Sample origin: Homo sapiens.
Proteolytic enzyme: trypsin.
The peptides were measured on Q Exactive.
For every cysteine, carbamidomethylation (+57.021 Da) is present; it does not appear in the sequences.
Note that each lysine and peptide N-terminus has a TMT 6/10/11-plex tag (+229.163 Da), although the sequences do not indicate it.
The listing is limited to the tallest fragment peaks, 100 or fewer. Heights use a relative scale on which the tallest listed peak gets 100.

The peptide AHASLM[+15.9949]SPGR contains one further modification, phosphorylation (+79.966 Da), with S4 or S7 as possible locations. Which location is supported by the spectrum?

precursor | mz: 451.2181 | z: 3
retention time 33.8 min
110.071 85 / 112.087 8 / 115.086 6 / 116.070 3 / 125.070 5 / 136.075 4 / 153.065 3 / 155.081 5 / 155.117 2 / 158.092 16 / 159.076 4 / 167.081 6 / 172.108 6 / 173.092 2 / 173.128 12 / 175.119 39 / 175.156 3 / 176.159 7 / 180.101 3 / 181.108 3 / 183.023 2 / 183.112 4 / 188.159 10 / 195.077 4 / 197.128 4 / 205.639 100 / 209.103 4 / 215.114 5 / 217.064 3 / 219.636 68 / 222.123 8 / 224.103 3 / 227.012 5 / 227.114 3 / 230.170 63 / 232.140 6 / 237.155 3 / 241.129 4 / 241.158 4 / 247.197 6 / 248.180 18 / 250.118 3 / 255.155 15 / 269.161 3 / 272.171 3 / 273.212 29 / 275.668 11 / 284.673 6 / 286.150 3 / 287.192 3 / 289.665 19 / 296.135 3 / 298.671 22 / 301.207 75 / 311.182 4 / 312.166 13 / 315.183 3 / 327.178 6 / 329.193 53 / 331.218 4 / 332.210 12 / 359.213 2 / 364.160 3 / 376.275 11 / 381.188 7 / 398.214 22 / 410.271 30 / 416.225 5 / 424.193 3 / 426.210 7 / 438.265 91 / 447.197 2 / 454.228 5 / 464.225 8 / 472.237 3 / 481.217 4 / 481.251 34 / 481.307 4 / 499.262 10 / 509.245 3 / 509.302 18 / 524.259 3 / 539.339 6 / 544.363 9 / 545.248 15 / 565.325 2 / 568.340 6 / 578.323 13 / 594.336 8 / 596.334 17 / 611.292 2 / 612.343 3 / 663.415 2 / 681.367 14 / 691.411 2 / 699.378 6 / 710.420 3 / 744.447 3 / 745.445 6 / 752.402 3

There is a fit between b4++ at 298.671 and b4 at 596.334 and S7, and none between b4++ at 298.671 and b4 at 596.334 and S4. S7 carries the modification: AHASLM[+15.9949]S[+79.9663]PGR.

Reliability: 0.98
Peak annotations: 175.119 [y1], 232.140 [y2], 329.193 [y3], 301.207 [b1], 438.265 [b2], 219.636 [b2++], 509.302 [b3], 255.155 [b3++], 596.334 [b4], 298.671 [b4++], 158.092 [y1-NH3], 215.114 [y2-NH3], 311.182 [y3-H2O], 312.166 [y3-NH3], 398.214 [y4-H3PO4], 545.248 [y5-H3PO4], 578.323 [b4-H2O], 289.665 [b4-H2O++], 691.411 [b5-H2O], 273.212 [a1], 410.271 [a2], 481.307 [a3], 568.340 [a4], 155.081 [int PG], 159.076 [int AS], 181.108 [int HA-CO], 209.103 [int HA], 296.135 [int HAS], 110.071 [imm(H)], 112.087 [imm(R-NH3)], 230.170 [whole tag]